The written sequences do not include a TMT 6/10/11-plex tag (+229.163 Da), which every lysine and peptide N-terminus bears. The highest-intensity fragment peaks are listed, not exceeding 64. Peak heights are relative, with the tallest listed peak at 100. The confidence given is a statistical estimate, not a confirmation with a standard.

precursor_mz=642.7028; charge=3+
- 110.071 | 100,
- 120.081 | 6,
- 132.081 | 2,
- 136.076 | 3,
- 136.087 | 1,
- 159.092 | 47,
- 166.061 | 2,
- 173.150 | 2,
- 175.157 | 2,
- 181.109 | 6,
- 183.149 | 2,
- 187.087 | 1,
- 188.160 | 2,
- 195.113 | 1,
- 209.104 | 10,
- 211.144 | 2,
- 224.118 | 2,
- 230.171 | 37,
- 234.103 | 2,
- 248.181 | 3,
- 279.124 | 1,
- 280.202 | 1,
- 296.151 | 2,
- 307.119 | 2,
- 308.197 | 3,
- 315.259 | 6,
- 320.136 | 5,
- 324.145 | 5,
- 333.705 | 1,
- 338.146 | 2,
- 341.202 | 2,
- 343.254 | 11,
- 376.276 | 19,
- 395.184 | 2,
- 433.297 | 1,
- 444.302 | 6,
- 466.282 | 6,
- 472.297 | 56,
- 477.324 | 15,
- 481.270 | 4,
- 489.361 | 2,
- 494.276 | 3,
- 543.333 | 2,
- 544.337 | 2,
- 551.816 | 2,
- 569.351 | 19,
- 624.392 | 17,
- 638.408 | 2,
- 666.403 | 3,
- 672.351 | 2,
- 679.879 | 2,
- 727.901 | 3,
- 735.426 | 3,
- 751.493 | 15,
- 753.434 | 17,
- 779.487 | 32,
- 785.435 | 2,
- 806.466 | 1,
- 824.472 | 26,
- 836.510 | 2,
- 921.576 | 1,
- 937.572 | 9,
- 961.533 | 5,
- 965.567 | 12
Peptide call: LEPPLWHAEFTK
Estimated confidence: 0.99
PTMs: only the fixed ones
Theoretical neutral mass: 1925.0817 Da
Precursor mass error: +2.5 ppm
Share of listed intensity explained: 91%
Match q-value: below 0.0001
Protein match: GRIP and coiled-coil domain-containing protein 2 (GCC2, Q8IWJ2)
Location: 1547-1558
Organism: Homo sapiens
Observed mass: 1925.087 Da
Peak assignments:
- 110.071 | 100 Imm-H,
- 120.081 | 6 Imm-F,
- 132.081 | 2 none,
- 136.076 | 3 none,
- 136.087 | 1 none,
- 159.092 | 47 Imm-W,
- 166.061 | 2 none,
- 173.150 | 2 none,
- 175.157 | 2 none,
- 181.109 | 6 internal HA-CO,
- 183.149 | 2 internal PL-CO,
- 187.087 | 1 none,
- 188.160 | 2 none,
- 195.113 | 1 internal PP,
- 209.104 | 10 internal HA,
- 211.144 | 2 internal PL,
- 224.118 | 2 none,
- 230.171 | 37 intact tag,
- 234.103 | 2 none,
- 248.181 | 3 none,
- 279.124 | 1 none,
- 280.202 | 1 none,
- 296.151 | 2 internal WH-CO,
- 307.119 | 2 none,
- 308.197 | 3 internal PPL,
- 315.259 | 6 a1,
- 320.136 | 5 internal HAE-H2O,
- 324.145 | 5 internal WH,
- 333.705 | 1 none,
- 338.146 | 2 internal HAE,
- 341.202 | 2 none,
- 343.254 | 11 b1,
- 376.276 | 19 y1,
- 395.184 | 2 internal WHA,
- 433.297 | 1 none,
- 444.302 | 6 a2,
- 466.282 | 6 none,
- 472.297 | 56 b2,
- 477.324 | 15 y2,
- 481.270 | 4 y6 2+,
- 489.361 | 2 none,
- 494.276 | 3 internal PPLW,
- 543.333 | 2 none,
- 544.337 | 2 none,
- 551.816 | 2 b7 2+,
- 569.351 | 19 b3,
- 624.392 | 17 y3,
- 638.408 | 2 a4,
- 666.403 | 3 b4,
- 672.351 | 2 none,
- 679.879 | 2 none,
- 727.901 | 3 y10 2+,
- 735.426 | 3 y4-H2O,
- 751.493 | 15 a5,
- 753.434 | 17 y4,
- 779.487 | 32 b5,
- 785.435 | 2 none,
- 806.466 | 1 y5-H2O,
- 824.472 | 26 y5,
- 836.510 | 2 none,
- 921.576 | 1 none,
- 937.572 | 9 a6,
- 961.533 | 5 y6,
- 965.567 | 12 b6

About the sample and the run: The biological source of the sample is Homo sapiens. Recorded for this sample: strain: HUDEP2; material: cells; mixed conditions: wild type and HBB knockout. Peptides were generated by digestion with trypsin. Precursors were fragmented using HCD; instrument: LTQ Orbitrap.